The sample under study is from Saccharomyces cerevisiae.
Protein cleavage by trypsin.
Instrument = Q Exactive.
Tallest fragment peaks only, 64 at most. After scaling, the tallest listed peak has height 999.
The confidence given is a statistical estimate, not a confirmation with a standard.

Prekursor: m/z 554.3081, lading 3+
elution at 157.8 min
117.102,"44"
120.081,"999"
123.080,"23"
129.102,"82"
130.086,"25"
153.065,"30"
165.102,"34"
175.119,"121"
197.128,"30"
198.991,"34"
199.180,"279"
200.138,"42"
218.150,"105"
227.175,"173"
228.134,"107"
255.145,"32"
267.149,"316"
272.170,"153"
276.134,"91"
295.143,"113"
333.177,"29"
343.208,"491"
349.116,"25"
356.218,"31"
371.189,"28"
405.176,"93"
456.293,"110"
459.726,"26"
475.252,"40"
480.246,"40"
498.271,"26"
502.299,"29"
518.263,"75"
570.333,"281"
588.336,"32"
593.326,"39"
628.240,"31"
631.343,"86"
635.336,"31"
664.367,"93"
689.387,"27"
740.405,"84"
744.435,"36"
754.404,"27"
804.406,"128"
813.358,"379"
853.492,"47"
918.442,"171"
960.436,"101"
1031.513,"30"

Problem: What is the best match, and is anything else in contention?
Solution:
#1 LLFQELLSM[Oxidation]NIAPR | 99%

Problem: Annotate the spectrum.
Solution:
- imm(F), 120.081
- y3, 343.208
- y5, 570.333
- a2, 199.180
- b2, 227.175
- y2, 272.170
- y7, 804.406
- y1, 175.119
- y4, 456.293
- int NI, 228.134
- int FQE, 405.176
- int FQ, 276.134
- b5, 631.343
- y7-CH4SO, 740.405
- int LFQE, 518.263
- y8-CH4SO, 853.492
- int NI-CO, 200.138
- b6, 744.435
- y2-NH3, 255.145
- y11-H2O^2, 635.336
- int ELL, 356.218
- b4, 502.299
- int QEL, 371.189
- int SM[Oxidation]N, 349.116

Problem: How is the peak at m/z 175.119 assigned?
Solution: The peak at m/z 175.119 is assigned to y1, which represents the last residue (R), charge 1+.

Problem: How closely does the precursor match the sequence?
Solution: That is an error of +0.4 ppm, since the calculated m/z is 554.3079.

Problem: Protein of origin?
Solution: DNA-directed RNA polymerase III subunit RPC2 (RET1, P22276), residues 1127 to 1140.

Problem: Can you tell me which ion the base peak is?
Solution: Assignment for m/z 120.081: imm(F), i.e. the immonium ion of phenylalanine.